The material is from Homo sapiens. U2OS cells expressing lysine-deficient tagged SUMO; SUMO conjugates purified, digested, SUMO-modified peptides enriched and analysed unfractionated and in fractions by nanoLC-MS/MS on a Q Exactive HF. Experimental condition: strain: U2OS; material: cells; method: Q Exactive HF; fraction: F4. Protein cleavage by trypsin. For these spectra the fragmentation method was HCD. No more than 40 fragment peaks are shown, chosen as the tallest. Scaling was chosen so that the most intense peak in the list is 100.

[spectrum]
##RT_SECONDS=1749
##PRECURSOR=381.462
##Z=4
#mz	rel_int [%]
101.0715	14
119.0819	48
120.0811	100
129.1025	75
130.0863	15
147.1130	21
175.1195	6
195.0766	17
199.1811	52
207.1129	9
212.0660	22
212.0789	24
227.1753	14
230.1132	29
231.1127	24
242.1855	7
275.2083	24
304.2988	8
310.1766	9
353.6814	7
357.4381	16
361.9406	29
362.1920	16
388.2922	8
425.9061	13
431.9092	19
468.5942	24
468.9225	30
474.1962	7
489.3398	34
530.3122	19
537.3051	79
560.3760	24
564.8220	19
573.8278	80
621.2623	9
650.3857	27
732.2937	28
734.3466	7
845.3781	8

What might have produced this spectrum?
TQFSDRDLATLKK
Chance of being right: 0.99

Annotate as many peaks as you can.
* 147.11 = y1
* 275.21 = y2
* 388.29 = y3
* 489.34 = y4
* 560.38 = y5
* 530.31 = y9++
* 573.83 = y10++
* 431.91 = y11+++
* 230.11 = b2
* 129.10 = y1-H2O
* 130.09 = y1-NH3
* 564.82 = y10-H2O++
* 474.20 = internal-SDRD
* 101.07 = imm(Q)
* 120.08 = imm(F)

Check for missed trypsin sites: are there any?
missed=2; after R6 and K12.

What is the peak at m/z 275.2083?
Identity of m/z 275.2083: y2 - the last 2 residues (KK), charge 1+.